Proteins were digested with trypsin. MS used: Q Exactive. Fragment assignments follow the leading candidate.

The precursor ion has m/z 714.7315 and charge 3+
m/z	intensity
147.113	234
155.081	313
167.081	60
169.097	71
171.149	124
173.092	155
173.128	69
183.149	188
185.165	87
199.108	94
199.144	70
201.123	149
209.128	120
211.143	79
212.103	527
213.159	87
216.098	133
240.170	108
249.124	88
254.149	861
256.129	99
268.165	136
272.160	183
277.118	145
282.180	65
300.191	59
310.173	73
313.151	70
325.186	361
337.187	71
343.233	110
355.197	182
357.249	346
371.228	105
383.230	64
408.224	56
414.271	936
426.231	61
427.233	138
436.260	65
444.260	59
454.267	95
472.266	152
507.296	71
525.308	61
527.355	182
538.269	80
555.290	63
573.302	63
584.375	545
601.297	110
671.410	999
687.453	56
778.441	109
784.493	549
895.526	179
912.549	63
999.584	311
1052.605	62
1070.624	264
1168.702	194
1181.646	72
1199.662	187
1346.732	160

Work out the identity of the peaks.
147.11: y(1), 357.25: y(3), 414.27: y(4), 527.36: y(5), 584.38: y(6), 671.41: y(7), 784.49: y(8), 912.55: y(9), 999.58: y(10), 1070.62: y(11), 1199.66: y(12), 1346.73: y(13), 173.09: b(2), 272.16: b(3), 371.23: b(4), 895.53: y(9)-NH3, 1052.61: y(11)-H2O, 1181.65: y(12)-H2O, 155.08: b(2)-H2O, 254.15: b(3)-H2O, 454.27: b(5)-H2O, 778.44: b(8)-H2O, 343.23: a(4), 171.15: int VV-CO, 173.13: int TV-CO, 183.15: int PI-CO, 199.11: int TP, 199.14: int VV, 201.12: int TV, 211.14: int PI, 212.10: int PN, 216.10: int SQ, 249.12: int FE-CO, 268.17: int LGP, 277.12: int FE, 282.18: int TVV-H2O, 300.19: int TVV, 313.15: int TPN, 325.19: int PNL, 426.23: int TPNL, 601.30: int PNLFE

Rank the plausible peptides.
ATVVTPNLFEASQLSGLGPIK
P(correct): 99%